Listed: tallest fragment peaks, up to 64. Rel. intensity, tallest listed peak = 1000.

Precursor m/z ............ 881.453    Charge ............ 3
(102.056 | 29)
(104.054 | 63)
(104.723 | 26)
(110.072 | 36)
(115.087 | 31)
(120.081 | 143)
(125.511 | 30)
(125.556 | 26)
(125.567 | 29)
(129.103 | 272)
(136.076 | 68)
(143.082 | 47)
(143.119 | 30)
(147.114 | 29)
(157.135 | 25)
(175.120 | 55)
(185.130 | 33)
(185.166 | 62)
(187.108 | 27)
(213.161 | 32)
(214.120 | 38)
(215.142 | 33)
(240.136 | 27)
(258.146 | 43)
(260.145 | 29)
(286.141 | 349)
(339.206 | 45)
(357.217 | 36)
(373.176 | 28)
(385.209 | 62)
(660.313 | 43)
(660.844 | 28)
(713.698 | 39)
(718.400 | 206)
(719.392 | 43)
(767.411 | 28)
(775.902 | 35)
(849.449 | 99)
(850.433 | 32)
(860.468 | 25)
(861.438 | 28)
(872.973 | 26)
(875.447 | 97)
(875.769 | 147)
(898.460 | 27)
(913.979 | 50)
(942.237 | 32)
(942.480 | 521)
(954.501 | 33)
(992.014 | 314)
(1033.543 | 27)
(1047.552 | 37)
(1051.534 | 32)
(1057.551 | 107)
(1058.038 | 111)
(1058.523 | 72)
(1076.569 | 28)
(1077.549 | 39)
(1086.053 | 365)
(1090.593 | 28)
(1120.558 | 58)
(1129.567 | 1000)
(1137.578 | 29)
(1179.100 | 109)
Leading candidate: GDLVSGMVGEFDTLQGIMGGIYARR, 0.90
Modified residues: none
Calculated mass: 2641.2992 Da
Share of listed intensity explained: 74%
Cleavages seen: 10 of 24
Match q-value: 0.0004
Protein: Glycine--tRNA ligase beta subunit (glyS, Q72AU3)
Position in protein: 394-418
Order not fixed by the main ion series: G1-L3, F11-D12, T13-R24
Fragment annotation: 175.120: y1; 718.400: y13++; 849.449: y15++; 913.979: y16++; 942.480: y17++; 992.014: y18++; 1057.551: y19++; 1086.053: y20++; 1129.567: y21++; 1179.100: y22++; 286.141: b3; 385.209: b4; 660.313: b7; 1076.569: y10-NH3; 767.411: y14-NH3++; 1077.549: y20-NH3++; 1120.558: y21-H2O++; 258.146: a3; 357.217: a4; 875.447: precursor-H2O+++; 875.769: precursor-NH3+++; 185.166: int. LV-CO; 187.108: int. VS; 213.161: int. LV; 215.142: int. TL; 102.056: imm(E); 104.054: imm(M); 120.081: imm(F); 136.076: imm(Y)

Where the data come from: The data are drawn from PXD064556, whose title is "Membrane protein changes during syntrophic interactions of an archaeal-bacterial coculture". Species in the dataset: Nitratidesulfovibrio vulgaris str. Hildenborough and Methanococcus maripaludis S2. Experimental condition: material: whole cells; medium: CCMA medium, anaerobic, 37 °C; time: stationary phase. The digestion used trypsin. The mass spectrometer used was Orbitrap Exploris 480, with HCD as the fragmentation method.